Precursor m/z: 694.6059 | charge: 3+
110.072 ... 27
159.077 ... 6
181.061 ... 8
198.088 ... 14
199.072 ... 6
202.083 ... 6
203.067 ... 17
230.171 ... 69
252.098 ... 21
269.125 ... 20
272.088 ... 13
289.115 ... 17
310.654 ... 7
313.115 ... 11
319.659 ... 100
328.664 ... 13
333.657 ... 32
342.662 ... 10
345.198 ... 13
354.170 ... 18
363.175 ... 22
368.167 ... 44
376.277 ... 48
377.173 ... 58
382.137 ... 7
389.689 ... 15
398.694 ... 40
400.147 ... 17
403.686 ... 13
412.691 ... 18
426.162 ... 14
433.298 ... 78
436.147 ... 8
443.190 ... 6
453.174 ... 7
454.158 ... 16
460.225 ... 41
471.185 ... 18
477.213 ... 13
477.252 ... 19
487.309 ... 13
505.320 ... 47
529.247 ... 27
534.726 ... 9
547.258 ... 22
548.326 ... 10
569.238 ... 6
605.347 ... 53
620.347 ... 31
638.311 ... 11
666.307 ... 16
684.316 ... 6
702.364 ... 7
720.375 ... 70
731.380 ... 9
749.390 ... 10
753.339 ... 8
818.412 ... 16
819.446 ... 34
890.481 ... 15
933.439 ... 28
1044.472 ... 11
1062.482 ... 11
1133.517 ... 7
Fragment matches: y1 = 376.28 | y2 = 505.32 | y3 = 620.35 | y4 = 749.39 | b1 = 345.20 | b2 = 460.23 | b3 = 547.26 | b4 = 684.32 | b4++ = 342.66 | b5++ = 426.16 | y2-H2O = 487.31 | y4-H2O = 731.38 | y5-H3PO4 = 818.41 | y6-H3PO4 = 933.44 | y7-H3PO4 = 1062.48 | y8-H3PO4 = 1133.52 | b3-H2O = 529.25 | b4-H2O = 666.31 | b4-H2O++ = 333.66 | b5-H3PO4 = 753.34 | b5-H3PO4++ = 377.17 | b6-H3PO4++ = 412.69 | b7-H3PO4++ = 477.21 | b8-H3PO4++ = 534.73 | imm. H = 110.07 | cleaved tag = 230.17
Assignment: [TMT6plex]-DDSHS[Phospho]AEDS[Phospho]EDEK[TMT6plex] (near certain, 98%)
Theoretical neutral mass: 2080.7917 Da
Precursor error: +2.0 ppm
Matched intensity: 43%
Protein: Nuclear ubiquitous casein and cyclin-dependent kinase substrate 1 (Nucks1, Q80XU3)
Organism: Mus musculus
Neutral mass: 2080.796 Da

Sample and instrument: The analysed material came from Mus musculus. The sample: strain: C57BL/6J; material: pancreatic islets.